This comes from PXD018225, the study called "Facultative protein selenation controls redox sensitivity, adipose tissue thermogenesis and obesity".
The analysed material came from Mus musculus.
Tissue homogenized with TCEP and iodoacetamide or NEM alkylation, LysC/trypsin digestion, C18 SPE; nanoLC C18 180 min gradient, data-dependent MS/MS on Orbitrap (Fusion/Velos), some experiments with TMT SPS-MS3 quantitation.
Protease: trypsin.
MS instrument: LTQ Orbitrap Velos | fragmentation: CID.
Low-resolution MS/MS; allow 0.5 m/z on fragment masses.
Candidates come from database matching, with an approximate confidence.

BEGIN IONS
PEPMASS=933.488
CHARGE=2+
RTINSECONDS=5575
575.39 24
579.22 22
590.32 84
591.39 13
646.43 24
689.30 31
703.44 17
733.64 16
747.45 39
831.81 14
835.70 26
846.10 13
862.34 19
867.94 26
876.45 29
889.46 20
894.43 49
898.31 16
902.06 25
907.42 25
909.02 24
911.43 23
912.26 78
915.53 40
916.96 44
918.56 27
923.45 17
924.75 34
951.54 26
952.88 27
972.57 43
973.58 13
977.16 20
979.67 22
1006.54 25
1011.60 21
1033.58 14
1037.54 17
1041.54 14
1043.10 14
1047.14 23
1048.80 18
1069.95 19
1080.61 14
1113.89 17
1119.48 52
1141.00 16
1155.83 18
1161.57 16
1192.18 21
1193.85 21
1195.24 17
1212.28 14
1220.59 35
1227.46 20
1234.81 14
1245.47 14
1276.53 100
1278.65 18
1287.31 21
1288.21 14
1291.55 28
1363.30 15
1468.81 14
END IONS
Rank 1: (tmt)-D(-h2o)FTATFGPLDSLNTR, medium, 65% or (tmt)-DFT(-h2o)ATFGPLDSLNTR, very low, 25%
Marked peaks (first sequence):
575.39  b3
590.32  y5
591.39  y5 isotope
646.43  b4
747.45  b5
876.45  b6-H2O
894.43  b6
915.53  y8
924.75  prec-H2O++
951.54  b7
972.57  y9
973.58  y9 isotope
1119.48  y10
1161.57  b9
1220.59  y11
1276.53  b10
1291.55  y12